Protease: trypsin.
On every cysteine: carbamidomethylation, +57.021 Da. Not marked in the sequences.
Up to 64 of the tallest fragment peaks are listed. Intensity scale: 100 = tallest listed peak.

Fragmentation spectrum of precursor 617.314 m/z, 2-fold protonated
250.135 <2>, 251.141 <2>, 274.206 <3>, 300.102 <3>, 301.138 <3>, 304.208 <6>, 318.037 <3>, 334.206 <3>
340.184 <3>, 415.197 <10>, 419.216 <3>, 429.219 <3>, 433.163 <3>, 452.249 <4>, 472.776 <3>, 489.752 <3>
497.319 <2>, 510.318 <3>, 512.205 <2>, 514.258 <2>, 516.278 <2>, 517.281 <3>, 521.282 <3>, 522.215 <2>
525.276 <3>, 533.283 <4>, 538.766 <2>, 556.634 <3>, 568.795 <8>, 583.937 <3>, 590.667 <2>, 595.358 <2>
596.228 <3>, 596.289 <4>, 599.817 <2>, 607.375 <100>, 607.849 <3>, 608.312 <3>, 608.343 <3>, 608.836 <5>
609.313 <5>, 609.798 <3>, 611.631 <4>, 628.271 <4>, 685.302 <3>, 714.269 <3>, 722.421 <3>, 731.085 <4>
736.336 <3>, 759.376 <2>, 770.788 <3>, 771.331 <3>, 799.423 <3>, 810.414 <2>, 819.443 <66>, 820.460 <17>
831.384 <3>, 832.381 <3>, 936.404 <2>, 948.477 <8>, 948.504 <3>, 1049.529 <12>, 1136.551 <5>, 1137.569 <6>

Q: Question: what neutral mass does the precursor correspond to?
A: 1232.613 Da, calculated as (m/z − 1.00728) × 2.

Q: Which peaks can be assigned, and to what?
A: y4 at 510.318; y5 +P at 607.375; y7 +PD at 819.443; y8 +E at 948.477; y9 +T at 1049.529; y9²⁺ at 525.276; y10 +S at 1136.551; y10²⁺ at 568.795; precursor-H2O²⁺ at 608.312

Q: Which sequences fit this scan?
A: PSTEPDPHVVR [probable, 95%]

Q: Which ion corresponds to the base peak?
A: m/z 607.375 = y5; the last 5 residues (PHVVR), charge 1+.

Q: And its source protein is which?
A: Heterogeneous nuclear ribonucleoprotein U-like protein 1 (Hnrnpul1, Q8VDM6), residues 274 to 284.